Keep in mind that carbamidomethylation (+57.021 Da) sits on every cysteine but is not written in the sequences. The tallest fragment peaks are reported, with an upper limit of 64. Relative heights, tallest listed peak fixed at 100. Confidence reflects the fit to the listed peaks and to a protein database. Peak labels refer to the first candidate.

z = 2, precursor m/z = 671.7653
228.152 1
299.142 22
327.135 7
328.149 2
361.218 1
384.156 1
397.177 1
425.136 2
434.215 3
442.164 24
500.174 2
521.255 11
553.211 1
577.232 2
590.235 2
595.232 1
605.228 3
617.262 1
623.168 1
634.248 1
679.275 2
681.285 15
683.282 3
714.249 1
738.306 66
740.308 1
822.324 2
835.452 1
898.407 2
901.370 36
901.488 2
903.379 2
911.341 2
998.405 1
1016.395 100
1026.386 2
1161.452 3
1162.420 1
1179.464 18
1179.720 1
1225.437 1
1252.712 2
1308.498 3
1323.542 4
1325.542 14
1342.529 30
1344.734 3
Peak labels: y4 at 521.255 | y5 +C at 681.285 | y6 +G at 738.306 | y7 +Y at 901.370 | y8 +D at 1016.395 | y9 +Y at 1179.464 | y9++ at 590.235 | b2 +YY at 327.135 | b3 +D at 442.164 | b4 +Y at 605.228 | y9-H2O at 1161.452 | a2 at 299.142 | a4 at 577.232 | prec at 1342.529
Putative peptide: YYDYGCSCVR (0.99)
Calculated mass: 1341.5118 Da; Precursor mass error: +3.2 ppm; Matched intensity: 83%; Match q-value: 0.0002

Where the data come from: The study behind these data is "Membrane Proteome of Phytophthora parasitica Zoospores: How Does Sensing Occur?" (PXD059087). Organism of origin: Phytophthora nicotianae. Recorded for this sample: material: zoospore flagella membrane fraction; time: zoospore stage; medium: V8 liquid medium, then 2% water agar for 7 days, zoospores released in water; extract: membrane-enriched (Mem-PER), SDS-PAGE gel band in-gel tryptic digest. Peptides were produced with trypsin as the protease. Mass spectrometer: timsTOF Pro.